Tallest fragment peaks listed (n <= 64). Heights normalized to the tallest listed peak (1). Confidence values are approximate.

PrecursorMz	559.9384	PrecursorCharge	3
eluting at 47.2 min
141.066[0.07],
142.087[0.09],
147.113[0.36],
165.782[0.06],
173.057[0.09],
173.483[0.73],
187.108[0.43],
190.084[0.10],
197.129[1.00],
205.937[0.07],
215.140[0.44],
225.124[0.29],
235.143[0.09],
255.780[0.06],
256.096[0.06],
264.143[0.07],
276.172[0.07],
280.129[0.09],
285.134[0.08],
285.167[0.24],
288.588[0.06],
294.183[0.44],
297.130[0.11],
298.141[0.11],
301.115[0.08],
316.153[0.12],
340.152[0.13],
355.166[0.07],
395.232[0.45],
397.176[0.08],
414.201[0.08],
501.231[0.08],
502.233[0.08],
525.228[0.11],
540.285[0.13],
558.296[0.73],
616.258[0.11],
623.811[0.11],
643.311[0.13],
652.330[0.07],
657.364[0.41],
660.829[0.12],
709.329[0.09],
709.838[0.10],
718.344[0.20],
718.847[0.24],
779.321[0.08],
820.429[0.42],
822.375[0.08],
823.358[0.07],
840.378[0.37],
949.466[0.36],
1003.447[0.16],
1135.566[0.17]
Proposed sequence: ELDGQK(+58.01)EYVYTFK
Estimated probability: 0.75
Alternative assignments: none of these 0.25
Observed mass: 1676.793 Da
Peak annotations:
y1 147.113
int. DG 173.057
a2 215.140
b2-H2O 225.124
y2-H2O 276.172
y2 294.183
int. K(+58.01)E-H2O 298.141
int. DGQ 301.115
int. K(+58.01)E 316.153
b3-H2O 340.152
y3 395.232
b4-H2O 397.176
int. LDGQ 414.201
int. GQK(+58.01)E 501.231
b5-H2O 525.228
y4-H2O 540.285
y4 558.296
y9-NH3++ 623.811
y5 657.364
y10++ 660.829
y11-NH3++ 709.838
y11++ 718.344
y11++ 13C 718.847
y6 820.429
b7-H2O 840.378
y7 949.466
b8-H2O 1003.447
y8 1135.566

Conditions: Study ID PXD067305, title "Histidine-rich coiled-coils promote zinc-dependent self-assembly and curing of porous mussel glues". The sample was sourced from Mytilus edulis. The digestion used trypsin. Which instrument? Orbitrap Fusion.